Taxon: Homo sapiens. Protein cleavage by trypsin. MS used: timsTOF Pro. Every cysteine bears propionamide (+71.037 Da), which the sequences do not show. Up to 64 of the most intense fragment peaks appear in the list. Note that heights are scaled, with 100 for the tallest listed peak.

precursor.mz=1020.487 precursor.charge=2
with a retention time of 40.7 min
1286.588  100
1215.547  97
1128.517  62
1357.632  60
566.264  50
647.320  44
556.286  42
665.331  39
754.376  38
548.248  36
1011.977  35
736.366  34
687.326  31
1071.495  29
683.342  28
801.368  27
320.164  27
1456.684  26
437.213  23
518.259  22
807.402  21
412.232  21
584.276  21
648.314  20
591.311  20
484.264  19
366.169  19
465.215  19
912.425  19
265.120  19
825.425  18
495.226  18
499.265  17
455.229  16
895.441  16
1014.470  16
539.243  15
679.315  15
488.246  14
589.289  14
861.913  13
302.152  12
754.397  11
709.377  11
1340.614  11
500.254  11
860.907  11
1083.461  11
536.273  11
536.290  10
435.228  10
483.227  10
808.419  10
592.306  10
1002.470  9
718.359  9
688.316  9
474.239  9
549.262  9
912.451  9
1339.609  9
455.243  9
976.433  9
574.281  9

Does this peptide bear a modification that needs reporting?
Negative.

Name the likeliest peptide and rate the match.
AFTYTVAASGGGGVNMGSHQK - high

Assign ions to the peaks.
y3 (412.232) | y4 (499.265) | y5 (556.286) | y6 (687.326) | y7 (801.368) | y10 (1014.470) | y11 (1071.495) | y12 (1128.517) | y13 (1215.547) | y14 (1286.588) | y15 (1357.632) | y15++ (679.315) | y16 (1456.684) | y18++ (860.907) | b3 (320.164) | b4 (483.227) | b5 (584.276) | b6 (683.342) | b7 (754.376) | b8 (825.425) | b9 (912.451) | y15-H2O (1339.609) | y15-NH3 (1340.614) | y20-NH3++ (976.433) | b3-H2O (302.152) | b4-H2O (465.215) | b5-H2O (566.264) | b6-H2O (665.331) | b7-H2O (736.366) | b8-H2O (807.402) | a4 (455.229) | parent-NH3++ (1011.977) | TY internal (265.120) | TYT internal (366.169) | YTVA internal (435.228)

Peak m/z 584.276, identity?
The annotation at m/z 584.276 is b5, which stands for the first 5 residues (AFTYT), charge 1+.

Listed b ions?
b3, b4, b5, b6, b7, b8 and b9.

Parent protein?
Gamma-adducin (ADD3, Q9UEY8), residues 343 to 363.

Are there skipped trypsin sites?
There are none.